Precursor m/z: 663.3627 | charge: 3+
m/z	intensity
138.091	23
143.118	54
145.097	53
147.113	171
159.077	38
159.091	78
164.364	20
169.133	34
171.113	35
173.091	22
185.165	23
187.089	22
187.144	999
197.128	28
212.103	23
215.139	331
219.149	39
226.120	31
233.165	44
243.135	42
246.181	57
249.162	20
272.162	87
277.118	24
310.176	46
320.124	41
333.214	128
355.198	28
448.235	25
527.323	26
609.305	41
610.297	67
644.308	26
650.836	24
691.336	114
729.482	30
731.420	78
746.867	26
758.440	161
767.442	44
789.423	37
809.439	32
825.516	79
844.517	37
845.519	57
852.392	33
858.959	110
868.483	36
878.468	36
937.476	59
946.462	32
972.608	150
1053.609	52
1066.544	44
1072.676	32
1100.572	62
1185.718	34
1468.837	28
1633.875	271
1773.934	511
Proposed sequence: TLGT[-18.0106]GDFENVKDGLLISVK
Estimated confidence: possible, 60%
Alternative assignments: TLGTGD[-18.0106]FENVKDGLLISVK (unlikely, 25%)
Measured neutral mass: 1987.066 Da
Ions assigned (best match):
147.113 → y1
246.181 → y2
333.214 → y3
729.482 → y7
844.517 → y8
972.608 → y9
1185.718 → y11
731.420 → y13++
1633.875 → y15
858.959 → y16++
1773.934 → y17
215.139 → b2
272.162 → b3
355.198 → b4
878.468 → y17-H2O++
197.128 → b2-H2O
187.144 → a2
143.118 → int LG-CO
171.113 → int LG
277.118 → int FE
320.124 → int GDF

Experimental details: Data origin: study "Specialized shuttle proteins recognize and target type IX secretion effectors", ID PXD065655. Species of origin: Flavobacterium johnsoniae. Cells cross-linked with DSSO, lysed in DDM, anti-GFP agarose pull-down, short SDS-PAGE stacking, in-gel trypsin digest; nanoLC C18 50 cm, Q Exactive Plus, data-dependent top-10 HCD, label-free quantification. Sample details: strain: CJ1827 (streptomycin-resistant derivative of ATCC 17061); material: cell lysate; medium: Casitone Yeast Extract (CYE); extract: anti-GFP co-immunoprecipitation after DSSO cross-linking. Proteins were digested with trypsin. MS used: Q Exactive Plus. Charge deconvolution was applied to those fragments whose charge was readable.